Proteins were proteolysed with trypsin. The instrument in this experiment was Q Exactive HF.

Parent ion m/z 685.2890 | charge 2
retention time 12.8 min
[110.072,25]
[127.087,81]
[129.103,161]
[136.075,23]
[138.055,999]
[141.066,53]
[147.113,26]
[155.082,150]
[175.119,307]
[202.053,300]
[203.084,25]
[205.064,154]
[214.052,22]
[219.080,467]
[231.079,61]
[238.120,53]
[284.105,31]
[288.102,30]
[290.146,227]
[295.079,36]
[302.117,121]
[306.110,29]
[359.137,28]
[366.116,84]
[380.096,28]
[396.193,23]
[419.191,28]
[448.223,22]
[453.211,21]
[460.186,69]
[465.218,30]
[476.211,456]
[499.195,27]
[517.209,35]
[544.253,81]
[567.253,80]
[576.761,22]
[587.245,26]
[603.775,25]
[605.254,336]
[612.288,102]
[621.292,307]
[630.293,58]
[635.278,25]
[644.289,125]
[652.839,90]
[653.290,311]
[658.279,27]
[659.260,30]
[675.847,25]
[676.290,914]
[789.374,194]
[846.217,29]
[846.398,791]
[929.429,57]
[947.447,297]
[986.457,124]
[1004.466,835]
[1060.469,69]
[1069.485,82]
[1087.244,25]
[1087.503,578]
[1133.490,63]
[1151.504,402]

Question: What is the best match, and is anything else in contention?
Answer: AM[Oxidation]M[Oxidation]GTGIAEGEDR, probability 0.99

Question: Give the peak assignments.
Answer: 175.12 (y(1)+) | 290.15 (y(2)+) | 419.19 (y(3)+) | 476.21 (y(4)+) | 605.25 (y(5)+) | 676.29 (y(6)+) | 789.37 (y(7)+) | 846.40 (y(8)+) | 947.45 (y(9)+) | 1004.47 (y(10)+) | 1151.50 (y(11)+) | 219.08 (b(2)+) | 366.12 (b(3)+) | 587.25 (y(5)-H2O+) | 658.28 (y(6)-H2O+) | 659.26 (y(6)-NH3+) | 929.43 (y(9)-H2O+) | 465.22 (y(9)-H2O++) | 986.46 (y(10)-H2O+) | 1087.50 (y(11)-CH4SO+) | 1133.49 (y(11)-H2O+) | 567.25 (y(11)-H2O++) | 155.08 (b(2)-CH4SO+) | 302.12 (b(3)-CH4SO+) | 359.14 (b(4)-CH4SO+) | 460.19 (b(5)-CH4SO+) | 517.21 (b(6)-CH4SO+) | 630.29 (b(7)-CH4SO+) | 653.29 (parent-CH4SO++) | 205.06 (M[Oxidation]G internal) | 288.10 (M[Oxidation]GT-H2O internal) | 295.08 (M[Oxidation]M[Oxidation] internal) | 306.11 (M[Oxidation]GT internal)

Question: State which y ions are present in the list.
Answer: y1, y2, y3, y4, y5, y6, y7, y8, y9, y10 and y11.

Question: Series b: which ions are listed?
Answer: b2 and b3.